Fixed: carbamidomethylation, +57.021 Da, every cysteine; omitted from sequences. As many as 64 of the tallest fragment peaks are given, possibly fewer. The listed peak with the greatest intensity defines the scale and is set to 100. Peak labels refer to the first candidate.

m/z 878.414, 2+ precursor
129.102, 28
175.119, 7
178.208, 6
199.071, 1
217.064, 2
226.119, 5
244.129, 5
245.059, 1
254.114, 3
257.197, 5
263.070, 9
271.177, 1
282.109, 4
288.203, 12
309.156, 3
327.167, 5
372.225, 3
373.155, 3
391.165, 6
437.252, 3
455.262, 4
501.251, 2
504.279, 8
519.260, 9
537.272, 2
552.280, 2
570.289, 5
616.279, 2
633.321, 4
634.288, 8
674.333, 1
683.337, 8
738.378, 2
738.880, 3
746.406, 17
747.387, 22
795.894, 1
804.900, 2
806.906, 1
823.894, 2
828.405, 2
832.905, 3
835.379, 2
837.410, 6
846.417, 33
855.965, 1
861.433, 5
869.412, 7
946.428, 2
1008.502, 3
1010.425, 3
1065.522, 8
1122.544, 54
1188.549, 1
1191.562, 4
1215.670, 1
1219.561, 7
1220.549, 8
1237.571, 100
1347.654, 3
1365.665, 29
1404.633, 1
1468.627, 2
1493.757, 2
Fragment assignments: 175.119 = y1, 288.203 = y2, 504.279 = y4, 633.321 = y5, 746.406 = y6, 861.433 = y7, 1008.502 = y8, 1065.522 = y9, 1122.544 = y10, 1237.571 = y11, 1365.665 = y12, 683.337 = y12++, 1493.757 = y13, 747.387 = y13++, 804.900 = y14++, 263.070 = b2, 391.165 = b3, 519.260 = b4, 634.288 = b5, 1010.425 = b9, 1468.627 = b13, 271.177 = y2-NH3, 1219.561 = y11-H2O, 1220.549 = y11-NH3, 1347.654 = y12-H2O, 674.333 = y12-H2O++, 738.378 = y13-H2O++, 795.894 = y14-H2O++, 199.071 = b2-CH4SO, 245.059 = b2-H2O, 327.167 = b3-CH4SO, 373.155 = b3-H2O, 455.262 = b4-CH4SO, 501.251 = b4-H2O, 570.289 = b5-CH4SO, 616.279 = b5-H2O, 946.428 = b9-CH4SO, 1188.549 = b11-CH4SO, 1404.633 = b13-CH4SO, 846.417 = precursor-CH4SO++, 869.412 = precursor-H2O++, 244.129 = internal DK, 257.197 = internal KK, 372.225 = internal DKK, 738.880 = y13-H2O++ M+1
Top candidate: M[+15.9949]DKKN[+0.9840]GGFDLESEIR
Reliability: 0.99
Molecular formula: C73H118N20O28S | Calculated mass: 1754.8145 Da | Matched intensity: 84% | Backbone bonds with an ion: 13 of 14 | Neutral mass: 1754.813 Da | Order not fixed by the main ion series: S12-E13

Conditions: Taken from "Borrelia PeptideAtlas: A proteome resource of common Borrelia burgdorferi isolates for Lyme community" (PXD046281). Sample origin: Borreliella burgdorferi. Sample conditions: run type: fraction series; strain: B31-5A4; extract: total proteome, high pH reversed-phase fractionation; fraction: fraction 8.